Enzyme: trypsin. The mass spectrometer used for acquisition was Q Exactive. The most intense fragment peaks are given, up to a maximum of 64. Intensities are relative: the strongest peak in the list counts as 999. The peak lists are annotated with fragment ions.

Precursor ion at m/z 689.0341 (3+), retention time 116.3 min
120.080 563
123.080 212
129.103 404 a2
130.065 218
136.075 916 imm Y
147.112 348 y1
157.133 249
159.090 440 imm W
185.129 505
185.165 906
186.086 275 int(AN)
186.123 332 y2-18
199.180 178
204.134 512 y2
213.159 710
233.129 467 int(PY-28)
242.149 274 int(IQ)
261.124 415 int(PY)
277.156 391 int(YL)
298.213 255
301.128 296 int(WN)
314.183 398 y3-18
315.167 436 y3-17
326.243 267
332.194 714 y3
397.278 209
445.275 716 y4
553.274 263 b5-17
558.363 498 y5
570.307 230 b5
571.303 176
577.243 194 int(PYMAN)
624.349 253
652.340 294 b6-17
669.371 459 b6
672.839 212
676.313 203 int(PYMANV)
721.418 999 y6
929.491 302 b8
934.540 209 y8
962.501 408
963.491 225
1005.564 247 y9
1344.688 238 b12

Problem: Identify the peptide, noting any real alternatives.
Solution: VGIWNVPYMANVYLIQGK
Match probability: 99%

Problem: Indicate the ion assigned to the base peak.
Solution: The signal at m/z 721.418 is annotated y6: the last 6 residues (YLIQGK), charge 1+.

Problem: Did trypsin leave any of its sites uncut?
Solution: No.